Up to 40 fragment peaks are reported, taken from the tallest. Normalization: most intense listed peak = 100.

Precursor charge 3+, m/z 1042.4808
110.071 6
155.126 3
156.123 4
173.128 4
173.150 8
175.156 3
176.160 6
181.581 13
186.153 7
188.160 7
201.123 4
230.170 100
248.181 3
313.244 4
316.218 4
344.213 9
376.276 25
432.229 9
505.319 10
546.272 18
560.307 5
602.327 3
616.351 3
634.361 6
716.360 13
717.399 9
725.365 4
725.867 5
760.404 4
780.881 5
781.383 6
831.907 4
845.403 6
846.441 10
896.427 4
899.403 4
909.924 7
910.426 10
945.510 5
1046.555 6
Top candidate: (tmt)-NSDK(tmt)SET(ph)NDEEEVTVEM(ox)EEK(tmt)
Assignment confidence: highly likely, 85%
Also possible: (tmt)-NSDK(tmt)S(ph)ETNDEEEVTVEM(ox)EEK(tmt), less likely, 15%
Elemental formula: C116[13C]12H209N27[15N]3O55PS | Theoretical neutral mass: 3124.4252 Da | Share of listed intensity explained: 70% | Source protein: Uncharacterized protein (PF3D7_0822900, Q8IB63) | Location: 217-236 | Measured neutral mass: 3124.421 Da | Residues whose order the peaks leave open: S2-D3, K4-E6, T7-M17
Peak assignments (top candidate):
230.170 cleaved tag
316.218 a1
344.213 b1
376.276 y1
505.319 y2
546.272 b3
560.307 b6²⁺
616.351 y3-H2O
634.361 y3
716.360 b9-H3PO4²⁺
717.399 y4-CH4SO
780.881 b10-H3PO4²⁺
781.383 b10-H3PO4²⁺+i
845.403 b11-H3PO4²⁺
846.441 y5-CH4SO
909.924 b12-H3PO4²⁺
910.426 b12-H3PO4²⁺+i
945.510 y6-CH4SO
1046.555 y7-CH4SO

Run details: Taxonomy: Plasmodium falciparum 3D7. Sample conditions: strain: 3D7 DiCre PP7-HA:loxP; material: schizonts (saponin-lysed parasite pellet); medium: RPMI 1640 with Albumax II in human erythrocytes; extract: SMOAC phosphopeptide enrichment, basic reversed-phase fractionation; tmt channels: vehicle (DMSO) vs rapamycin-induced PP7 disruption, 5 each; fraction: fraction 4. The digestion used trypsin. Spectra were acquired by HCD fragmentation; the instrument was Orbitrap Eclipse.